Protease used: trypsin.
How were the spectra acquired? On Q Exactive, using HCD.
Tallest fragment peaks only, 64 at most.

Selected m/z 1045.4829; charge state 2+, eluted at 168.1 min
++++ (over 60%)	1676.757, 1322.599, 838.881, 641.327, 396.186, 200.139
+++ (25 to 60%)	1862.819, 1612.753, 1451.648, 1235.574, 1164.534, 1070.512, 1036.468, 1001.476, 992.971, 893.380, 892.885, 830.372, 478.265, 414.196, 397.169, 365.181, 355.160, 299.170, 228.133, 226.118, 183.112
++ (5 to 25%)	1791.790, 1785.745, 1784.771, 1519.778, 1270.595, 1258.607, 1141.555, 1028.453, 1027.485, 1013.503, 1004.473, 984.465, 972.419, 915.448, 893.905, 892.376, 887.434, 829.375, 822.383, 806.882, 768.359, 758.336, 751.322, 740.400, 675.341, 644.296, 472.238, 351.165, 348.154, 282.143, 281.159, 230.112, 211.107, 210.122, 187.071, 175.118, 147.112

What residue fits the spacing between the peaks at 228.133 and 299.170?
The step is 71.037; alanine (A) has residue mass 71.037 and matches it.

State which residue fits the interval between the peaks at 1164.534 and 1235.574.
Gap of 71.040 observed, consistent with residue mass 71.037 for alanine (A).

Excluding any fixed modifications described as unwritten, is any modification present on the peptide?
Yes. To be listed: oxidation on M12 and dioxidation on W16.

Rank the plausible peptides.
QVADPQESAYNM(ox)VYLW(diox)K (90%)

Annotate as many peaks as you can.
y1 at 147.112, y2 at 365.181, y3 at 478.265, y4 at 641.327, y5 at 740.400, y6 at 887.434, y7 at 1001.476, y8 at 1164.534, y9 at 1235.574, y10 at 1322.599, y11 at 1451.648, y13 at 1676.757, y13++ at 838.881, y14 at 1791.790, y15 at 1862.819, b2 at 228.133, b3 at 299.170, b4 at 414.196, y2-NH3 at 348.154, y10-CH4SO at 1258.607, y13-CH4SO at 1612.753, y13-CH4SO++ at 806.882, y13-NH3++ at 830.372, b2-H2O at 210.122, b2-NH3 at 211.107, b3-H2O at 281.159, b3-NH3 at 282.143, b4-H2O at 396.186, b4-NH3 at 397.169, b7-NH3 at 751.322, a2 at 200.139, parent-H2O++ at 1036.468, int. AD at 187.071, int. PQ at 226.118, int. PQE at 355.160

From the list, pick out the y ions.
y1, y2, y3, y4, y5, y6, y7, y8, y9, y10, y11, y13, y14 and y15.

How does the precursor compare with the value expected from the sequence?
theoretical_mz=1045.4804; error=+2.4 ppm.